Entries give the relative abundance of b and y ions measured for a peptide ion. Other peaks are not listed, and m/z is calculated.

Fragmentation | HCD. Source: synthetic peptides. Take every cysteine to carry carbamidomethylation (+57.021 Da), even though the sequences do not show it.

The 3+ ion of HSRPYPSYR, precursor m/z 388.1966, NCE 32
175.119 38 y1
191.103 9 b3(2+)
225.098 5 b2
239.630 4 b4(2+)
261.637 10 y4(2+)
321.161 14 b5(2+)
338.182 4 y2
381.199 3 b3
391.695 4 y6(2+)
413.204 5 b7(2+)
425.214 23 y3
469.746 10 y7(2+)
513.262 100 y8(2+)
522.267 63 y4
641.315 6 b5
685.330 6 y5
782.383 38 y6
825.400 3 b7

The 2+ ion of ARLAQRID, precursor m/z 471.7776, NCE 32
134.045 6 y1
228.146 13 b2
247.129 7 y2
348.717 100 b6(2+)
403.230 6 y3
405.259 20 b7(2+)
412.267 12 b4
531.289 10 y4
540.325 13 b5
602.326 34 y5
715.410 55 y6

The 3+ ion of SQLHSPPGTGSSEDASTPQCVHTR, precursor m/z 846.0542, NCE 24
413.226 10 y3
449.222 60 y7(2+)
466.241 20 b4
499.745 10 y8(2+)
553.273 40 b5
578.780 10 y10(2+)
690.805 20 b14(2+)
726.323 20 b15(2+)
897.436 100 y7
992.445 70 y19(2+)
998.484 20 y8
1035.961 30 y20(2+)
1085.516 20 y9
1104.490 10 y21(2+)
1639.719 10 b17

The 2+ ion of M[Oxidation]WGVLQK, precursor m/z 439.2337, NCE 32
147.113 100 y1
244.166 32 y4(2+)
275.171 29 y2
334.122 25 b2
388.255 42 y3
391.143 18 b3
487.324 10 y4
490.212 13 b4
544.345 99 y5
603.296 4 b5
730.425 25 y6

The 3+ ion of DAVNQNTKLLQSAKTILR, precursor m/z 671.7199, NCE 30
175.119 10 y1
187.071 46 b2
286.140 19 b3
288.203 4 y2
394.753 6 y7(2+)
400.183 6 b4
401.287 4 y3
458.782 10 y8(2+)
502.335 12 y4
515.324 10 y9(2+)
528.241 2 b5
571.866 18 y10(2+)
630.430 8 y5
701.467 9 y6
743.459 68 y13(2+)
788.499 24 y7
807.489 33 y14(2+)
864.510 100 y15(2+)
871.427 3 b8
914.044 12 y16(2+)
916.557 22 y8
984.511 5 b9
1029.641 14 y9
1142.726 11 y10